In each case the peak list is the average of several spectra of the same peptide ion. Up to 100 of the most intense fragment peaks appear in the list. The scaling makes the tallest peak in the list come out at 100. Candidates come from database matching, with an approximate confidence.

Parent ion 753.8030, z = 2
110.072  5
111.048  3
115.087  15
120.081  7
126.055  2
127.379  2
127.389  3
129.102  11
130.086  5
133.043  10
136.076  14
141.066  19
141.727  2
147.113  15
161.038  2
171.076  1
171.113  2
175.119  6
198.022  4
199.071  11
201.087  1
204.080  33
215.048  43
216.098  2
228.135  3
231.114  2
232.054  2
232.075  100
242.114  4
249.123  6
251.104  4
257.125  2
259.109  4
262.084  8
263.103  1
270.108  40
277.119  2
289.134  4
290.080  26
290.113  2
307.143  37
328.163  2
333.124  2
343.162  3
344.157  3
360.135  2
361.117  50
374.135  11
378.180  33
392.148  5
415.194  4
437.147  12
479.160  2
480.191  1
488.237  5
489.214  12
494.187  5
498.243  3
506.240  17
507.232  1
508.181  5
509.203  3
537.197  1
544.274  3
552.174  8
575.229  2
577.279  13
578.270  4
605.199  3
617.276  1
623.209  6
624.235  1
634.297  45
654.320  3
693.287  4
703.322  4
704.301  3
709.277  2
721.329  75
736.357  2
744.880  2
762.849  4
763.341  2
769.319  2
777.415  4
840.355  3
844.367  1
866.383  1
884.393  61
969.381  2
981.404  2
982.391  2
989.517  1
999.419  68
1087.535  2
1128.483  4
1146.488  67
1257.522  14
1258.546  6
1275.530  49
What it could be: {"AC(+57.02)EFDYSGAQAC(+57.02)K": 0.99}
Modifications: carbamidomethylation on C2 and carbamidomethylation on C12
Formula: C62H91N17O23S2
Calculated mass: 1505.5915 Da
Bonds covered: 11 of 12
Taxon: Escherichia coli
Residues the ladder does not order: A1-C2
Interpreted peaks:
immonium F	120.081
y1-H2O+	129.102
y1-NH3+	130.086
immonium C(cam)	133.043
immonium Y	136.076
y1+	147.113
a2+	204.080
internal SGA	216.098
b2+	232.075
internal EF-CO	249.123
internal YS	251.104
internal GAQ	257.125
internal EF-H2O	259.109
internal C(+57.02)E-CO	262.084
internal FD	263.103
internal EF	277.119
y2-H2O+	289.134
internal C(+57.02)E	290.080
y2-NH3+	290.113
y2+	307.143
internal GAQA	328.163
a3+	333.124
internal SGAQ	344.157
internal QAC(+57.02)	360.135
b3+	361.117
internal EFD-H2O	374.135
y3+	378.180
internal EFD	392.148
internal C(+57.02)EF	437.147
a4+	480.191
y4-NH3+	489.214
y4+	506.240
b4+	508.181
internal C(+57.02)EFD	552.174
y5+	577.279
b5-H2O+	605.199
y6-NH3+	617.276
b5+	623.209
y6+	634.297
y7-H2O+	703.322
y7-NH3+	704.301
y12-H2O++	709.277
y7+	721.329
y8-H2O+	866.383
y8+	884.393
y9-H2O+	981.404
y9-NH3+	982.391
y9+	999.419
y10-H2O+	1128.483
y10+	1146.488
y11-H2O+	1257.522
y11-H2O+ M+1	1258.546
y11+	1275.530

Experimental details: Derived from Escherichia coli. Fragment ions were generated by HCD.